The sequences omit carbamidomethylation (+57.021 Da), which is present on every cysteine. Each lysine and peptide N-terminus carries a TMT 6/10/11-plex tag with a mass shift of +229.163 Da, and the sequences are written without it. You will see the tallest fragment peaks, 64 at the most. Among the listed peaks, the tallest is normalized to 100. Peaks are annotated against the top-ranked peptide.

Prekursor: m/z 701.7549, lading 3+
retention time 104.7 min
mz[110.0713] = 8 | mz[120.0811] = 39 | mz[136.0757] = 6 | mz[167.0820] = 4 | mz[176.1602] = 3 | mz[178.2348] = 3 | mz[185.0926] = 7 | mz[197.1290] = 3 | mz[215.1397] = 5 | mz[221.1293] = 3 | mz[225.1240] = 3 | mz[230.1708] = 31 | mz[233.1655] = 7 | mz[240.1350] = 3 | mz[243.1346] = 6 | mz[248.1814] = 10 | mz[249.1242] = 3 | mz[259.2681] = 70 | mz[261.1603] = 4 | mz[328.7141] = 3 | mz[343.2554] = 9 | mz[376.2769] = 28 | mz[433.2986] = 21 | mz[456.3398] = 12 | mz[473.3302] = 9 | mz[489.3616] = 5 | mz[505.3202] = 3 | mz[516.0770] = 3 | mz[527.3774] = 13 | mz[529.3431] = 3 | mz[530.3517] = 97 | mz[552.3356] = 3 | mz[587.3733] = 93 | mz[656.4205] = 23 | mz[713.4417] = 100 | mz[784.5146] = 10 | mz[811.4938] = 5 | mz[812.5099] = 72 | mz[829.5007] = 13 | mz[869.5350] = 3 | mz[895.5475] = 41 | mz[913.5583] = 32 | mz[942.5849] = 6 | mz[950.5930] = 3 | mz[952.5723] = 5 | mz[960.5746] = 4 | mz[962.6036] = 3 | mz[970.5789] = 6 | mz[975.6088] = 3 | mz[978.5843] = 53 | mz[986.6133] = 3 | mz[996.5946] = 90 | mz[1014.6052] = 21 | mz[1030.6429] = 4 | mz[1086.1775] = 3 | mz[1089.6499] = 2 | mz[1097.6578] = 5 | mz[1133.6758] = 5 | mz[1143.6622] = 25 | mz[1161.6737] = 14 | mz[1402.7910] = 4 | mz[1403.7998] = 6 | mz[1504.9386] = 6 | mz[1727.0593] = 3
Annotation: 376.2769 y1, 433.2986 y2, 530.3517 y3, 587.3733 y4, 829.5007 y6, 942.5849 y7, 1089.6499 y8, 343.2554 b1, 456.3398 b2, 527.3774 b3, 656.4205 b4, 713.4417 b5, 812.5099 b6, 913.5583 b7, 1014.6052 b8, 1161.6737 b9, 1403.7998 b11, 811.4938 y6-18, 895.5475 b7-18, 996.5946 b8-18, 1143.6622 b9-18, 784.5146 a6, 986.6133 a8, 1133.6758 a9, 215.1397 internal-IE-28, 221.1293 internal-TF-28, 225.1240 internal-IE-18, 233.1655 internal-FI-28, 243.1346 internal-IE, 249.1242 internal-TF, 261.1603 internal-FI, 120.0811 imm F, 230.1708 cleaved tag
Top candidate: LIAEGVTTFIEIGPGK
Confidence: very high
Mods: only the fixed ones
Formula: C92[13C]8H165N19[15N]2O27
Precursor mass error: +1.7 ppm
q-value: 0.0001
Source protein: Malonyl CoA-acyl carrier protein transacylase (fabD, P71019)
Protein positions: 264-279
Organism: Bacillus subtilis
Residues the ladder does not order: none

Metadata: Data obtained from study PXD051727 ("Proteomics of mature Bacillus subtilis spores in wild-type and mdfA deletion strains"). The sample is from Bacillus subtilis PY79. Sample details: strain: PY79; material: mature spores; extract: high pH reversed-phase peptide fraction; fraction: 6. The digest was prepared with trypsin. Run on Orbitrap Fusion.